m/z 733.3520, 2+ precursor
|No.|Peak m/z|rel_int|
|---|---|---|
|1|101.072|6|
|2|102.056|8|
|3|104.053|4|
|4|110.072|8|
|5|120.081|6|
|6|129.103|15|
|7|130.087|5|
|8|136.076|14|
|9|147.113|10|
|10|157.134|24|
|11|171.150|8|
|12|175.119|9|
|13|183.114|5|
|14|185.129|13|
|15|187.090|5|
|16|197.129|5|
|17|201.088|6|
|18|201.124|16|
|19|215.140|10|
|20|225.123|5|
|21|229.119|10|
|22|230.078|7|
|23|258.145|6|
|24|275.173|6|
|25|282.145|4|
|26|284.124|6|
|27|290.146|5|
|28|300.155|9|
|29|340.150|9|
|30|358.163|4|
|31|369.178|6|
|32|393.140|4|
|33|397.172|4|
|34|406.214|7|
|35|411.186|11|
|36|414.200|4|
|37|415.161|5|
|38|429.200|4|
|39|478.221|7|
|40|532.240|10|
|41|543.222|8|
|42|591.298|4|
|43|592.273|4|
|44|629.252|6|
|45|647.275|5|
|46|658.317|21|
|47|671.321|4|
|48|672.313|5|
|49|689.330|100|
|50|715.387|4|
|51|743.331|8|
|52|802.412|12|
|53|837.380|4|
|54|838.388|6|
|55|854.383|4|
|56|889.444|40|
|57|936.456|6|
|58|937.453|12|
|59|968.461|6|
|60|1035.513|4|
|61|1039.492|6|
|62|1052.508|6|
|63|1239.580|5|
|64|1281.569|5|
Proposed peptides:
1. ALDNYSLPGEMQK	almost certain, 99%
Modifications: none
Chemical formula: C63H100N16O22S
Calculated monoisotopic mass: 1464.6919 Da
Precursor mass error: -1.7 ppm
Matched intensity: 62%
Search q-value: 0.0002
Protein match: Guanine nucleotide-binding protein-like 1 (Tb07.8P12.880, Q57TZ6)
Taxon: Trypanosoma brucei
Observed mass: 1464.689 Da
Residues whose order the peaks leave open: A1-L2, G9-E10
Fragment matches: immonium Q at 101.072, immonium E at 102.056, immonium M at 104.053, y1-18 at 129.103, y1-17 at 130.087, immonium Y at 136.076, y1 at 147.113, a2 at 157.134, internal-SL-18 at 183.114, b2 at 185.129, internal-SL at 201.124, internal-LD at 229.119, internal-DN at 230.078, y2-17 at 258.145, y2 at 275.173, b3-18 at 282.145, internal-PGE at 284.124, b3 at 300.155, internal-DNY at 393.140, b4-17 at 397.172, y3 at 406.214, b4 at 414.200, internal-PGEMQ at 543.222, y5 at 592.273, y6-18 at 671.321, y6 at 689.330, y7 at 802.412, y8 at 889.444, y9 at 1052.508, y11 at 1281.569

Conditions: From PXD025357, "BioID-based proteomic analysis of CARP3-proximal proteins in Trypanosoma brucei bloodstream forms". The specimen is from Trypanosoma brucei. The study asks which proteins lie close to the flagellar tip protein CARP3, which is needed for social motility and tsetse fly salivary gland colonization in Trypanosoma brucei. The sample: material: cells; time: bloodstream form. Proteins were proteolysed with trypsin. The mass spectrometer used for acquisition was Q Exactive. Processing: isotope clusters collapsed and converted to charge 1; other peaks left as measured.